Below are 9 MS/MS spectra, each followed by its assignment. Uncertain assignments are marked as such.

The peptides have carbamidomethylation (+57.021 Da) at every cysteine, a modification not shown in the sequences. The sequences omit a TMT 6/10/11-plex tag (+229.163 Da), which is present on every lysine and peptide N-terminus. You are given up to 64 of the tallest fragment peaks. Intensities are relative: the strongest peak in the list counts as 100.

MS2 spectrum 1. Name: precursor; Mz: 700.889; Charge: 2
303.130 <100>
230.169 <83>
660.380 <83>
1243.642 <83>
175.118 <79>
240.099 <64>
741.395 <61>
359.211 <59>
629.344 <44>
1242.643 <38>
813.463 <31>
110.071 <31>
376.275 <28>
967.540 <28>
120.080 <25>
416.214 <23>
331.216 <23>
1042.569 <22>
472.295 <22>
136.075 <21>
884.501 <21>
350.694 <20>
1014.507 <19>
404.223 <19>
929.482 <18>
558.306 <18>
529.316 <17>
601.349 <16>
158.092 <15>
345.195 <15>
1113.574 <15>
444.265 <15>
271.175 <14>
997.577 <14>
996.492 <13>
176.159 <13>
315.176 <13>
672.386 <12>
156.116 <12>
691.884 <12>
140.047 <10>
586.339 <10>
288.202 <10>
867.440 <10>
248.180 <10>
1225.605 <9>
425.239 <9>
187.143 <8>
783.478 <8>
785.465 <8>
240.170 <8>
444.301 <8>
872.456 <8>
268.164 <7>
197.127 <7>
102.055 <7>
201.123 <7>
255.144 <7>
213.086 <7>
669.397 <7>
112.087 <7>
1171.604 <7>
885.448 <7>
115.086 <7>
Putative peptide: EIGPDWSVIR
Certainty: strong
Alternatives: n/a
Modifications: only the fixed ones
Calculated mass: 1399.7663 Da
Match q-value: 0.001
Protein match: USP domain-containing protein (NEMVEDRAFT_v1g127712, A7SQL6)
Residues: 302-311
Precursor neutral mass: 1399.763 Da
Explained peaks:
| m/z | ion |
|---|---|
| 102.055 | imm E |
| 112.087 | imm R-NH3 |
| 158.092 | y1-NH3+ |
| 175.118 | y1+ |
| 230.169 | intact tag |
| 268.164 | int(IGP) |
| 271.175 | y2-NH3+ |
| 288.202 | y2+ |
| 331.216 | a1+ |
| 359.211 | b1+ |
| 444.301 | a2+ |
| 472.295 | b2+ |
| 529.316 | b3+ |
| 660.380 | y5+ |
| 691.884 | precursor-H2O++ |
| 741.395 | b5+ |
| 872.456 | y7+ |
| 929.482 | y8+ |
| 996.492 | b7-H2O+ |
| 1014.507 | b7+ |
| 1042.569 | y9+ |
| 1113.574 | b8+ |

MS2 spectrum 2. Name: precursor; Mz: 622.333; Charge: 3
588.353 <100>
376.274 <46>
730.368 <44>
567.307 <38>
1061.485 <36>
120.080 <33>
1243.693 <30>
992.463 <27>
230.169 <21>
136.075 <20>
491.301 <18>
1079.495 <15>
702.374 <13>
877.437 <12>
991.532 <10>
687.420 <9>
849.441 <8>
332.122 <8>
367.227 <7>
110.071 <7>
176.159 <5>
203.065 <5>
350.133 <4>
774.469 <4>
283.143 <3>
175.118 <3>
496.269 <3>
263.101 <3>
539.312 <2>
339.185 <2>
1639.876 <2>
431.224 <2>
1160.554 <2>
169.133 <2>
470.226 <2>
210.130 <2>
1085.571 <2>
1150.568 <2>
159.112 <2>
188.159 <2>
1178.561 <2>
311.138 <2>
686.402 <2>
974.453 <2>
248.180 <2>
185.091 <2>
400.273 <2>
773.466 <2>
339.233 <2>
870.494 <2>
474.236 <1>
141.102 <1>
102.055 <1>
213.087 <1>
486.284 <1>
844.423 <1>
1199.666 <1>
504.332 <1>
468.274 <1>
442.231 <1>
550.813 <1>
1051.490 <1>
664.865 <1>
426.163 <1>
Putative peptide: HEAYFDSVVPDK
Certainty: very strong
Alternatives: n/a
Modifications: only the fixed ones
Calculated mass: 1863.9773 Da
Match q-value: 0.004
Precursor neutral mass: 1863.977 Da
Explained peaks:
| m/z | ion |
|---|---|
| 102.055 | imm E |
| 110.071 | imm H |
| 120.080 | imm F |
| 136.075 | imm Y |
| 185.091 | int(PD-CO) |
| 203.065 | int(DS) |
| 213.087 | int(PD) |
| 230.169 | intact tag |
| 263.101 | int(FD) |
| 283.143 | int(YF-CO) |
| 311.138 | int(YF) |
| 332.122 | int(FDS-H2O) |
| 339.233 | a1+ |
| 350.133 | int(FDS) |
| 367.227 | b1+ |
| 376.274 | y1+ |
| 426.163 | int(YFD) |
| 468.274 | a2+ |
| 491.301 | y2+ |
| 496.269 | b2+ |
| 539.312 | a3+ |
| 567.307 | b3+ |
| 588.353 | y3+ |
| 687.420 | y4+ |
| 702.374 | a4+ |
| 730.368 | b4+ |
| 849.441 | a5+ |
| 877.437 | b5+ |
| 974.453 | b6-H2O+ |
| 992.463 | b6+ |
| 1061.485 | b7-H2O+ |
| 1079.495 | b7+ |
| 1150.568 | a8+ |
| 1160.554 | b8-H2O+ |
| 1178.561 | b8+ |

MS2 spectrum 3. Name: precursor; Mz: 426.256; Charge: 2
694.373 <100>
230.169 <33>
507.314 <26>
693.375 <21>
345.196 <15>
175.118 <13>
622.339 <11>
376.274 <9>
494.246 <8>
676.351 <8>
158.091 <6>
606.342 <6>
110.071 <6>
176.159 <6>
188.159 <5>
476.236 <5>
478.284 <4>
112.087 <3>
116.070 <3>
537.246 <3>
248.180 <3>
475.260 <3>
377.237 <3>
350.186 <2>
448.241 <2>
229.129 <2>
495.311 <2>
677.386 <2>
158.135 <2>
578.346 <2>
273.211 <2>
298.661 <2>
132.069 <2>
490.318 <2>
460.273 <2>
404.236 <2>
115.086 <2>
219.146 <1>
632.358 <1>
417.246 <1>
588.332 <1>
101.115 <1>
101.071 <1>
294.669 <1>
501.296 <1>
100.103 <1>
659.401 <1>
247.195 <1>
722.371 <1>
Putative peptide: unidentified
Precursor neutral mass: 850.497 Da

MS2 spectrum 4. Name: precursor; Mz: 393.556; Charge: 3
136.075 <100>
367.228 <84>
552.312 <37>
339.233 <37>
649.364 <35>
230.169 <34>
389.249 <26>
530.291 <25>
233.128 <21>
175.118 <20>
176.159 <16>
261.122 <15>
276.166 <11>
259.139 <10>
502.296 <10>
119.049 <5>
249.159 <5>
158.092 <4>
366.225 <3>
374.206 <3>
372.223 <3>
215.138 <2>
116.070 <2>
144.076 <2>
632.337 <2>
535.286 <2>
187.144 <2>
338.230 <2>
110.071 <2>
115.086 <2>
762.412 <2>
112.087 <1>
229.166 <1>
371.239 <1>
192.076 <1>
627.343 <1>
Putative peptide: no peptide assigned
Precursor neutral mass: 1177.646 Da

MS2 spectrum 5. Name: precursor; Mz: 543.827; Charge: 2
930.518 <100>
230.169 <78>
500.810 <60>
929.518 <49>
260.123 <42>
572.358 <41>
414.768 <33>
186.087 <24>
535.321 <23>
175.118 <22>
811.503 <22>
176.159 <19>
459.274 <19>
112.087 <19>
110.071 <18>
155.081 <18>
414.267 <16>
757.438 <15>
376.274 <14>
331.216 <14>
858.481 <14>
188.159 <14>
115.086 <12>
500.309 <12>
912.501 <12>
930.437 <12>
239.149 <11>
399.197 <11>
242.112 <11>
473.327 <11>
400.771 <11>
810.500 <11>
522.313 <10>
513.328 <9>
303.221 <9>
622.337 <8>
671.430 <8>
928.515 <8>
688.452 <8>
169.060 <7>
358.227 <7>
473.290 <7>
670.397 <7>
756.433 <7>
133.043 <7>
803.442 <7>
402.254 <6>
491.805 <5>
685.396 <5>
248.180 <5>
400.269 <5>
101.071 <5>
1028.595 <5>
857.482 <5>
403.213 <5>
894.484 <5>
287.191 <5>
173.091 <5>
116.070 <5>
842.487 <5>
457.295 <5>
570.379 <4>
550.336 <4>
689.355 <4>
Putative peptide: TAGLVRPGS
Certainty: moderate
Alternatives: n/a
Precursor neutral mass: 1085.639 Da
Explained peaks:
| m/z | ion |
|---|---|
| 112.087 | imm R-NH3 |
| 230.169 | intact tag |
| 242.112 | y3-H2O+ |
| 260.123 | y3+ |
| 303.221 | a1+ |
| 331.216 | b1+ |
| 399.197 | y4-NH3+ |
| 402.254 | b2+ |
| 414.267 | b6++ |
| 459.274 | b3+ |
| 572.358 | b4+ |
| 671.430 | b5+ |
| 685.396 | y7+ |
| 756.433 | y8+ |
| 810.500 | b6-NH3+ |

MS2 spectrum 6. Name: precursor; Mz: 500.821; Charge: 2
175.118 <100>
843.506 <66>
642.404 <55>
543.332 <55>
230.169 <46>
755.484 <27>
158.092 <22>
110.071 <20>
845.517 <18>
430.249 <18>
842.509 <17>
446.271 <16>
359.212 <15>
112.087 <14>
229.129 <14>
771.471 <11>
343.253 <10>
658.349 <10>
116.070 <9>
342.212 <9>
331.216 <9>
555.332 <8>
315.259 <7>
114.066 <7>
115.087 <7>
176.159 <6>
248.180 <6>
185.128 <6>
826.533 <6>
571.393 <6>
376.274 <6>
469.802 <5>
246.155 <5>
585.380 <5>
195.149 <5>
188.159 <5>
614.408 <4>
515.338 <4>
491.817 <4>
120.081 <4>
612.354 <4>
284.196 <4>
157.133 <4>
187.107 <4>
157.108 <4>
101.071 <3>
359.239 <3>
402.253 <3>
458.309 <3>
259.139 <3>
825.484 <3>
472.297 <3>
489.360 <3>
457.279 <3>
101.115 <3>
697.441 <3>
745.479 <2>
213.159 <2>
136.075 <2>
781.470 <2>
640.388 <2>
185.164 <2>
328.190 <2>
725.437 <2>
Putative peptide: EALVLAR
Certainty: strong
Alternatives: n/a
Modifications: only the fixed ones
Calculated mass: 999.6280 Da
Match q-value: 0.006
Protein match: Elongation factor Ts, mitochondrial (v1g215604, A7SPW6)
Residues: 22-28
Precursor neutral mass: 999.627 Da
Explained peaks:
| m/z | ion |
|---|---|
| 112.087 | imm R-NH3 |
| 157.108 | y1-H2O+ |
| 157.133 | int(AL-CO) |
| 158.092 | y1-NH3+ |
| 175.118 | y1+ |
| 185.128 | int(AL) |
| 185.164 | int(LV-CO) |
| 213.159 | int(LV) |
| 229.129 | y2-NH3+ |
| 230.169 | intact tag |
| 246.155 | y2+ |
| 284.196 | int(ALV) |
| 331.216 | a1+ |
| 342.212 | y3-NH3+ |
| 359.212 | b1+ |
| 359.239 | y3+ |
| 402.253 | a2+ |
| 430.249 | b2+ |
| 458.309 | y4+ |
| 491.817 | precursor-H2O++ |
| 515.338 | a3+ |
| 543.332 | b3+ |
| 571.393 | y5+ |
| 614.408 | a4+ |
| 642.404 | b4+ |
| 755.484 | b5+ |

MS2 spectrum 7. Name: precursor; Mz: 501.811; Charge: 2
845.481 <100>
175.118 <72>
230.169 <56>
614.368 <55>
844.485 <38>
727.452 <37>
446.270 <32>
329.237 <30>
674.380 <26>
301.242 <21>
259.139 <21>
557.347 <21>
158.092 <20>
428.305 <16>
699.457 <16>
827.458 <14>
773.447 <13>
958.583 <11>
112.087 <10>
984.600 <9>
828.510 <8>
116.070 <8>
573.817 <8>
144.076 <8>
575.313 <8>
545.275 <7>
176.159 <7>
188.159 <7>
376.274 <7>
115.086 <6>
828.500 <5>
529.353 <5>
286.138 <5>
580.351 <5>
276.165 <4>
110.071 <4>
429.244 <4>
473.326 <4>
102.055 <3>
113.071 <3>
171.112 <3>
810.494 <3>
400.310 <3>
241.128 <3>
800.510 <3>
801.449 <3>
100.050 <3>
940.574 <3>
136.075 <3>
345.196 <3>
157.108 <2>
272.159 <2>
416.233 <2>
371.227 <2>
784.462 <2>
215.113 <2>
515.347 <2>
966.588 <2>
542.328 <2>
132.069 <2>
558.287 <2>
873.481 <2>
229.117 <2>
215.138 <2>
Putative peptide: VVEGLTR
Certainty: strong
Alternatives: n/a
Modifications: only the fixed ones
Calculated mass: 1001.6072 Da
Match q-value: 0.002
Protein match: Uncharacterized protein (NEMVEDRAFT_v1g232854, A7S833)
Residues: 100-106
Precursor neutral mass: 1001.607 Da
Explained peaks:
| m/z | ion |
|---|---|
| 102.055 | imm E |
| 112.087 | imm R-NH3 |
| 157.108 | y1-H2O+ |
| 158.092 | y1-NH3+ |
| 171.112 | int(GL) |
| 175.118 | y1+ |
| 215.138 | int(LT) |
| 229.117 | int(VE) |
| 230.169 | intact tag |
| 259.139 | y2-NH3+ |
| 272.159 | int(GLT) |
| 276.165 | y2+ |
| 286.138 | int(VEG) |
| 301.242 | a1+ |
| 329.237 | b1+ |
| 400.310 | a2+ |
| 428.305 | b2+ |
| 429.244 | y4-NH3+ |
| 446.270 | y4+ |
| 529.353 | a3+ |
| 557.347 | b3+ |
| 558.287 | y5-NH3+ |
| 575.313 | y5+ |
| 614.368 | b4+ |
| 674.380 | y6+ |
| 699.457 | a5+ |
| 727.452 | b5+ |
| 800.510 | a6+ |
| 810.494 | b6-H2O+ |
| 828.500 | b6+ |

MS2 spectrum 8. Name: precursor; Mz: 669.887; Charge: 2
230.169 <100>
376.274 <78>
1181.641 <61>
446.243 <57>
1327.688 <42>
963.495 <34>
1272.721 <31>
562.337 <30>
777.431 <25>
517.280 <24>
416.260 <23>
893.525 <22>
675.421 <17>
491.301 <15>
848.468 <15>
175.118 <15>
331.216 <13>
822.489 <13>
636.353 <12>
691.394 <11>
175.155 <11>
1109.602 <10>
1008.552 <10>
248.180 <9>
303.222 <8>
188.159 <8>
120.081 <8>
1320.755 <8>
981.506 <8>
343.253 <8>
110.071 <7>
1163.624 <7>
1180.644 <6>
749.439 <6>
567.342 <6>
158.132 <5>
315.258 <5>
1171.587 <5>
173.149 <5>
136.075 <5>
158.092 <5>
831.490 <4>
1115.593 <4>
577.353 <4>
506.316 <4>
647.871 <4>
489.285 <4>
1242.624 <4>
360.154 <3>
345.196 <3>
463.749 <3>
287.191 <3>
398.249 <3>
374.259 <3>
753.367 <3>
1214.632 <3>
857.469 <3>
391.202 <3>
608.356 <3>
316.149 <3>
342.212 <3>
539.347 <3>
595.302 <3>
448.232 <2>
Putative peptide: TADIFADK
Certainty: weak
Alternatives: TDAIFADK, very weak
Precursor neutral mass: 1337.759 Da
Explained peaks for the first candidate:
| m/z | ion |
|---|---|
| 120.081 | imm F |
| 230.169 | intact tag |
| 303.222 | a1+ |
| 331.216 | b1+ |
| 374.259 | a2+ |
| 376.274 | y1+ |
| 489.285 | a3+ |
| 491.301 | y2+ |
| 517.280 | b3+ |
| 562.337 | y3+ |
| 691.394 | y4-H2O+ |
| 749.439 | a5+ |
| 777.431 | b5+ |
| 822.489 | y5+ |
| 848.468 | b6+ |
| 963.495 | b7+ |
| 1008.552 | y7+ |

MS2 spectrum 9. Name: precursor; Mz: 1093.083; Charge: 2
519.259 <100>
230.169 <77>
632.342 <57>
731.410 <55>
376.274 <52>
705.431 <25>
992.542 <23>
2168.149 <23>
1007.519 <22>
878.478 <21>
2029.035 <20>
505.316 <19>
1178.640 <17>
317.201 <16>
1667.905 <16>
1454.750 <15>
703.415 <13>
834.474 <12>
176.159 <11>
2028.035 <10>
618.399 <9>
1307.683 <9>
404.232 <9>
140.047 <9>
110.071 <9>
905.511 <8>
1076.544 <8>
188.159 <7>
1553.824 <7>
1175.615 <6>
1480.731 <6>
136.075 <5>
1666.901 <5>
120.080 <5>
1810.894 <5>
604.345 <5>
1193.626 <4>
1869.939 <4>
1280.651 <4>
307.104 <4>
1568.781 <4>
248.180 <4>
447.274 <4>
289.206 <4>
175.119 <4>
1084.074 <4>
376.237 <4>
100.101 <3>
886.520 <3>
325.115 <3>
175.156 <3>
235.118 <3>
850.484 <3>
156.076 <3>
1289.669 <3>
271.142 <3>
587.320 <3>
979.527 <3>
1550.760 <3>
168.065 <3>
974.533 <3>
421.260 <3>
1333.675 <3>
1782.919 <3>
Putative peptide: unidentified
Precursor neutral mass: 2184.151 Da

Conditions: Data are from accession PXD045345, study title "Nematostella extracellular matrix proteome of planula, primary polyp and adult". The sample comes from Nematostella vectensis. The digesting enzyme was trypsin. Tandem mass spectra were obtained on Q Exactive.